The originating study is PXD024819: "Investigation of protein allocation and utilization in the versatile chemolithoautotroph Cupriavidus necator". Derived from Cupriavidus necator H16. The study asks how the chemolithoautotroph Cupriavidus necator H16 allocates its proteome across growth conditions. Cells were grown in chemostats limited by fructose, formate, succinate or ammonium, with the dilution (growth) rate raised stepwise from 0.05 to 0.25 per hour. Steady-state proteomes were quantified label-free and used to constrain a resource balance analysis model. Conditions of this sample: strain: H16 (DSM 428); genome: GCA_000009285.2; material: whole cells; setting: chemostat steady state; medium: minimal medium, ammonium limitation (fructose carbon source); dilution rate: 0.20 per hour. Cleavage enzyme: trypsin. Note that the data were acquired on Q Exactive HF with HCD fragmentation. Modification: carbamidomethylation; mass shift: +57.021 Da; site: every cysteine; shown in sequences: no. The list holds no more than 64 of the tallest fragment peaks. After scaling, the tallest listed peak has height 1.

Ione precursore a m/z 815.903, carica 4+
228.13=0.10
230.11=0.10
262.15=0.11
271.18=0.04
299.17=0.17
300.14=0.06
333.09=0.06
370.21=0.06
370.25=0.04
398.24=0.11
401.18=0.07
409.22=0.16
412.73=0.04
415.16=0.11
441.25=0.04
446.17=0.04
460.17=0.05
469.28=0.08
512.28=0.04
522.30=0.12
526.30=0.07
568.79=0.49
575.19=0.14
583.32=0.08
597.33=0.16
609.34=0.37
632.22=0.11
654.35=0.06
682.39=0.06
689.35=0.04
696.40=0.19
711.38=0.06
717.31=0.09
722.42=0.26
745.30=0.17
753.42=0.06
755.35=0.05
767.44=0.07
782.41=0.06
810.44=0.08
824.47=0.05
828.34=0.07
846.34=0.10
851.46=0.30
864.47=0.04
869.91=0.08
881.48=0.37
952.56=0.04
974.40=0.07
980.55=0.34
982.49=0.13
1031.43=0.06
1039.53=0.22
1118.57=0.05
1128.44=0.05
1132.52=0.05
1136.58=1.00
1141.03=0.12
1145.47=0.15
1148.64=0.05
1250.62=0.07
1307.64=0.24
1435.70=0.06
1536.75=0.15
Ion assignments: 228.13: b3 | 230.11: internal TQ | 262.15: y2 | 271.18: a4 | 299.17: b4 | 300.14: internal PAM | 333.09: internal CDG | 370.21: internal AVAQ | 370.25: a5 | 398.24: b5 | 401.18: internal TQGN | 409.22: y3 | 415.16: internal PGME | 446.17: internal CDGI | 460.17: internal PAMC | 469.28: b6 | 522.30: y4 | 568.79: y10^2 | 575.19: internal PAMCD | 597.33: b7 | 609.34: y5 | 632.22: internal PAMCDG | 696.40: b8 | 722.42: y6 | 767.44: b9 | 824.47: b10 | 851.46: y7 | 881.48: b11 | 952.56: a12 | 980.55: b12 | 1039.53: y9 | 1118.57: y10-18 | 1132.52: y21-17^2 | 1136.58: y10 | 1141.03: y21^2 | 1148.64: b14 | 1250.62: y11 | 1307.64: y12 | 1435.70: y13 | 1536.75: y14
Likeliest peptide: AVGAVAQVAGGVPAMCDGITQGNPGMELSLFSR - 99%
Monoisotopic mass: 3259.5788 Da | Matched intensity: 79% | Bonds covered: 23 of 32 | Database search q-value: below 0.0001 | Neutral mass: 3259.583 Da | Order not shown by the fragments: A1-G3, P13-A14, M15-I19, G25-M26, S32-R33